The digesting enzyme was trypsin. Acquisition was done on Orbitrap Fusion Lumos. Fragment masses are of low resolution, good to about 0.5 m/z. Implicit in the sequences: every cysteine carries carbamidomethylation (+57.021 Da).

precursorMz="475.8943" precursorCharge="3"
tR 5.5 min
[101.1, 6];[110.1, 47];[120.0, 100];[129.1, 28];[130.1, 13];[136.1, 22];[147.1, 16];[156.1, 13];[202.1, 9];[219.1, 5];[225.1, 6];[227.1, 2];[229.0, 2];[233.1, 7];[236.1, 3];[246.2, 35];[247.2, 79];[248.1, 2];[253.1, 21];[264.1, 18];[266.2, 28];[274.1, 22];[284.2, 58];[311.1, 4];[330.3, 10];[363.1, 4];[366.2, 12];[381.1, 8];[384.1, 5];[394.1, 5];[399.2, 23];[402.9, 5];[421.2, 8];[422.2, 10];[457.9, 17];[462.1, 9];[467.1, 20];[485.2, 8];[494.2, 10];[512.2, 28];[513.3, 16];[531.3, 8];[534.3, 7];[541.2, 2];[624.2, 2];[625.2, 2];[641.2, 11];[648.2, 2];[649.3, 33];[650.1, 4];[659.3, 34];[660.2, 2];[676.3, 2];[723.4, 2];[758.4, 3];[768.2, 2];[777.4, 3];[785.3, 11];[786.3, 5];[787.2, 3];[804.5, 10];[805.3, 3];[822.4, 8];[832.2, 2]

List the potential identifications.
MNHQQQQQQQK
Confidence: 0.99

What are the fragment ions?
* 147.1 = y1
* 202.1 = y3^2+
* 531.3 = y4
* 266.2 = y4^2+
* 659.3 = y5
* 330.3 = y5^2+
* 246.2 = b2
* 384.1 = b6^2+
* 512.2 = b8^2+
* 129.1 = y1-H2O
* 366.2 = b3-NH3
* 494.2 = b4-NH3
* 311.1 = b5-H2O^2+
* 110.1 = imm H
* 660.2 = y5 isotope